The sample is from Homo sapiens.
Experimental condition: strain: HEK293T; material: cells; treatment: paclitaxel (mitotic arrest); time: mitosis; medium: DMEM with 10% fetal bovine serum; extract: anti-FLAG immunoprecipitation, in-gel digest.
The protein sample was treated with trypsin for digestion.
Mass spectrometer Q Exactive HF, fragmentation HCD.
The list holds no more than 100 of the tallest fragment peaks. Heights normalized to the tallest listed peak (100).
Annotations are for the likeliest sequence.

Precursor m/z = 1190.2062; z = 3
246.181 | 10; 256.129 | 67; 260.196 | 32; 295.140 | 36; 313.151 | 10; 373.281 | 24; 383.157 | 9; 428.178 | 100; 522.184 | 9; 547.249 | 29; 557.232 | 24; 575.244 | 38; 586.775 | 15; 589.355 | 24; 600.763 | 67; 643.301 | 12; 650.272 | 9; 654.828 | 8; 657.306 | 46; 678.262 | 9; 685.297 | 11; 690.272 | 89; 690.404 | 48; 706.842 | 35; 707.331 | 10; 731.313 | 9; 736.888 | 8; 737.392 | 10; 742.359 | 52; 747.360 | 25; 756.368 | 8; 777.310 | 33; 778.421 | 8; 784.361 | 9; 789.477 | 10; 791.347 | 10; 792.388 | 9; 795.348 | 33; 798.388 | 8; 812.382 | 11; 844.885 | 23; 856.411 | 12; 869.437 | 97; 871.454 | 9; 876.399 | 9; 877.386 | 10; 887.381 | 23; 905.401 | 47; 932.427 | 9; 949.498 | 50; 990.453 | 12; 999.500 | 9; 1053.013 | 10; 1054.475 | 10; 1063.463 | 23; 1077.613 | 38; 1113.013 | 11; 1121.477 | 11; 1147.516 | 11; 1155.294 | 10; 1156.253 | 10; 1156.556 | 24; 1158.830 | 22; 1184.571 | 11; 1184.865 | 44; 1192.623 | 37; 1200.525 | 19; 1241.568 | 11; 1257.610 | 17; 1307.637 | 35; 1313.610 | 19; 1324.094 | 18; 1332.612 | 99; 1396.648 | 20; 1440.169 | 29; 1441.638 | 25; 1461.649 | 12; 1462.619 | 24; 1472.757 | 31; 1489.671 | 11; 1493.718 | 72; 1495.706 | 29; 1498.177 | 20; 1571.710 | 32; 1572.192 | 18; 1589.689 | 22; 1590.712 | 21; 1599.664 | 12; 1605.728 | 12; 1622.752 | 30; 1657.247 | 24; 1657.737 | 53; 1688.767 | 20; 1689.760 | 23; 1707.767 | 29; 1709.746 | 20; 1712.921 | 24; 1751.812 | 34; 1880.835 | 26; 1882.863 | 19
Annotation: b2 at 256.129; y2 at 260.196; b3-H2O at 295.140; b3 at 313.151; y3 at 373.281; b4 at 428.178; a5 at 547.249; b5-H2O at 557.232; b5 at 575.244; y5 at 589.355; int(PSWADQ) at 685.297; b6 at 690.272; y6 at 690.404; b13 2+ at 731.313; y13 2+ at 747.360; b7 at 777.310; y7 at 789.477; b14 2+ at 795.348; b15 2+ at 844.885; y15 2+ at 876.399; b8-H2O at 887.381; b8 at 905.401; y16-NH3 2+ at 932.427; y8 at 949.498; y17 2+ at 990.453; y18 2+ at 1054.475; y9 at 1077.613; y20 2+ at 1147.516; y10 at 1192.623; y11 at 1307.637; y23-NH3 2+ at 1324.094; y23 2+ at 1332.612; y24 2+ at 1396.648; y25 2+ at 1440.169; b13 at 1461.649; y13 at 1493.718; b14 at 1589.689; y14-NH3 at 1605.728; y14 at 1622.752; y29 2+ at 1657.247; y29 2+ 13C at 1657.737; b15 at 1688.767; b15 13C at 1689.760; y30 2+ at 1707.767; y15 at 1751.812; y16 at 1880.835
Rank 1: (cam)-PTGDFDSKPSWADQVEEEGEDDKC(cam)VTSELLK - moderate
Neutral mass: 3567.597 Da